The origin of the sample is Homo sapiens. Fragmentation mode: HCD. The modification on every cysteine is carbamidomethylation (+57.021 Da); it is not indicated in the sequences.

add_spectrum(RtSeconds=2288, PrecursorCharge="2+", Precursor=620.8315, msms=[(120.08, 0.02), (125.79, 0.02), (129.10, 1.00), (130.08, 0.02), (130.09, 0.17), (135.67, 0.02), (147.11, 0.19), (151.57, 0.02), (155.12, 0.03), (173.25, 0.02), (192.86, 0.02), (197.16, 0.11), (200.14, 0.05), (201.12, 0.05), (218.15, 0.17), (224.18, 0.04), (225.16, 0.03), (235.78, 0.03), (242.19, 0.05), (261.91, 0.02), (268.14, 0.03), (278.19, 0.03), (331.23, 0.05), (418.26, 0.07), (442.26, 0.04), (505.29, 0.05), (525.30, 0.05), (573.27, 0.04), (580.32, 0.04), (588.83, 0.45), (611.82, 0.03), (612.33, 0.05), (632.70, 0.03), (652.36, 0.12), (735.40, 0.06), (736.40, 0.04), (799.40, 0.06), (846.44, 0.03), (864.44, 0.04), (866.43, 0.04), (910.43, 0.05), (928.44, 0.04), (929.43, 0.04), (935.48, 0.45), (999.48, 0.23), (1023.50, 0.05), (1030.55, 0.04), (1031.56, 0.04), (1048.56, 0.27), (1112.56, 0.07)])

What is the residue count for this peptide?
Residues: 11.

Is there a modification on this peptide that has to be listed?
Yes, this peptide has oxidation on M5.

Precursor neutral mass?
1239.648 Da, found by subtracting 1.00728 from the m/z and multiplying the difference by 2.

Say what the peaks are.
147.11 = y1, 218.15 = y2, 331.23 = y3, 418.26 = y4, 505.29 = y5, 652.36 = y6, 799.40 = y7, 928.44 = y8, 999.48 = y9, 1112.56 = y10, 242.19 = b2, 442.26 = b4, 910.43 = b8, 1023.50 = b9, 129.10 = y1-H2O, 130.09 = y1-NH3, 200.14 = y2-H2O, 201.12 = y2-NH3, 735.40 = y7-CH4SO, 935.48 = y9-CH4SO, 1048.56 = y10-CH4SO, 224.18 = b2-H2O, 225.16 = b2-NH3, 525.30 = b5-CH4SO, 846.44 = b8-CH4SO, 1030.55 = b10-CH4SO, 588.83 = prec-CH4SO++, 611.82 = prec-H2O++, 612.33 = prec-NH3++, 120.08 = F immonium, 1031.56 = b10-CH4SO 13C

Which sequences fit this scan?
- KLAEM[Oxidation]FSSLAK (99%)

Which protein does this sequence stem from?
BTB/POZ domain-containing protein KCTD14 (KCTD14, Q9BQ13), residues 58 to 68.

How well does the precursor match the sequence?
We calculate m/z 620.8339, so the error is -3.9 ppm.

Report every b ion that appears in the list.
b2, b4, b8 and b9.

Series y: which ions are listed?
y1, y2, y3, y4, y5, y6, y7, y8, y9 and y10.